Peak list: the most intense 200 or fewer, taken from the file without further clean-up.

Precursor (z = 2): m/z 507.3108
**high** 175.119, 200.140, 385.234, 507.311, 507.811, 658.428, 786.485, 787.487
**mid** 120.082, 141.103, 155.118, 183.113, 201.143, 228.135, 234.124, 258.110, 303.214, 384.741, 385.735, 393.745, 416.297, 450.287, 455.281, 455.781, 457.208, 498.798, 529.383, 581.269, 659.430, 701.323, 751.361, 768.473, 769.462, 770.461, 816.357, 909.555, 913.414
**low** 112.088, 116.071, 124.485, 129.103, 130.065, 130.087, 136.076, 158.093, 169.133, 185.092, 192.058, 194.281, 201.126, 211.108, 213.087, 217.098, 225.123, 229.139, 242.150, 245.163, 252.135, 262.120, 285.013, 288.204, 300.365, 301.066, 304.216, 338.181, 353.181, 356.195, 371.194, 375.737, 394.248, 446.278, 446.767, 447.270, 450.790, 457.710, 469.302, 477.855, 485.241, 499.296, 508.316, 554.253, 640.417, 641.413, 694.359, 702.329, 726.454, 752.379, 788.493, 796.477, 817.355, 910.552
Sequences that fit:
#1 NIQELLKR	firm
Modified residues: none | Formula: C44H80N14O13 | Matched intensity: 74% | Protein match: Tektin-4 (TEKT4, Q8WW24) | Residues: 173-180 | Species: Homo sapiens | Neutral mass: 1012.607 Da | Residues the ladder does not order: none
Fragment annotation:
ion	m/z
y1 +R	175.12
y2 +K	303.21
y3 +L	416.30
y4 +L	529.38
y5 +E	658.43
y6 +Q	786.49
y6++	393.75
y7++ +I	450.29
b2 +NI	228.14
b3 +Q	356.20
b4 +E	485.24
y1-NH3	158.09
y5-H2O	640.42
y6-H2O	768.47
y6-NH3	769.46
y6-H2O++	384.74
y6-NH3++	385.23
b2-NH3	211.11
b3-H2O	338.18
a2	200.14
prec-NH3++	498.80
prec++	507.31
int. IQ	242.15
int. QE	258.11
int. IQE-H2O	353.18
int. IQE	371.19
R-NH3 immonium	112.09
a2 13C	201.14
b2 13C	229.14
y2 13C	304.22
y6-NH3++ 13C	385.74
y6++ 13C	394.25
y7++ 13C	450.79
prec-NH3++ 13C	499.30
prec++ 13C	507.81
prec++ 13C2	508.32
y5 13C	659.43
y6-NH3 13C	770.46
y6 13C	787.49
y6 13C2	788.49

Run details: The specimen is from Homo sapiens. Digestion enzyme: trypsin. Tandem mass spectra were obtained by HCD.